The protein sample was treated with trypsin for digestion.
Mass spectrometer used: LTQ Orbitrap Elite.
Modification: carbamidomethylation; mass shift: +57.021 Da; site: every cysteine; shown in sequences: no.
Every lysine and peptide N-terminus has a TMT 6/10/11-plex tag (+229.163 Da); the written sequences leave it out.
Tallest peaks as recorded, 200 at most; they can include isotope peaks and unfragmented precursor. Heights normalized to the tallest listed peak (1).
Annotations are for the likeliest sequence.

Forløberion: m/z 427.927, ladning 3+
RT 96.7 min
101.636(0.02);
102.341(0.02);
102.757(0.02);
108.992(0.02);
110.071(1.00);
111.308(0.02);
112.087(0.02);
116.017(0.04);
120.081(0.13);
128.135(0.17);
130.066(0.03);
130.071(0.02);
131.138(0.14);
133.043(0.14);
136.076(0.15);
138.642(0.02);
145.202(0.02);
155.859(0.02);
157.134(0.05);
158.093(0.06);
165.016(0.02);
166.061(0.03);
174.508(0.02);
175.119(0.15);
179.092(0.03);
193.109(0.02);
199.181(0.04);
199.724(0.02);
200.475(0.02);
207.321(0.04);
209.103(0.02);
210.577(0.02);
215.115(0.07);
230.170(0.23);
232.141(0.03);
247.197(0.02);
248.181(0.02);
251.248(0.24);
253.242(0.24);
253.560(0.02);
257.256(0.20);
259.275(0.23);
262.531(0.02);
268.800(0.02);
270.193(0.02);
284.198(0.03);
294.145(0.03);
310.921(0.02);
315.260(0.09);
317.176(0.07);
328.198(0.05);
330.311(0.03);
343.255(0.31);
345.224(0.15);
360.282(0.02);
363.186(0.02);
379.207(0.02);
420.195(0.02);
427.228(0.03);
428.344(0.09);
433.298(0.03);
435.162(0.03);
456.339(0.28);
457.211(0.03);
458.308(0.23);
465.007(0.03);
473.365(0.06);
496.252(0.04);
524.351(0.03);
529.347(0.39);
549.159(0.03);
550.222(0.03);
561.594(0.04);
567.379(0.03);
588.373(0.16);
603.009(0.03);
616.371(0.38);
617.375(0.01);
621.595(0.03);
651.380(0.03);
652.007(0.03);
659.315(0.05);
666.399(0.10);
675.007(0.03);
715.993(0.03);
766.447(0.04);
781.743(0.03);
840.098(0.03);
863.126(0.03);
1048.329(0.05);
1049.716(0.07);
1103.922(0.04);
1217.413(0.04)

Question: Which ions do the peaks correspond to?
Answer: 110.071 -> imm(H); 112.087 -> imm(R-NH3); 128.135 -> reporter; 131.138 -> reporter; 133.043 -> imm(C(cam)); 158.093 -> y1-NH3; 175.119 -> y1; 209.103 -> internal-HA; 215.115 -> y2-NH3; 230.170 -> intact tag; 232.141 -> y2; 284.198 -> internal-IIG; 315.260 -> a1; 328.198 -> y3-NH3; 343.255 -> b1; 345.224 -> y3; 456.339 -> b2; 458.308 -> y4; 529.347 -> y5; 588.373 -> a3; 616.371 -> b3; 617.375 -> b3 isotope; 666.399 -> y6

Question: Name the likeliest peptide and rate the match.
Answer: LLCHAIIGR
Confidence in the match: 99%
Also possible: n/a

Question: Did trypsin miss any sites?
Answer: No missed sites.

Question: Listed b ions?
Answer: b1, b2 and b3.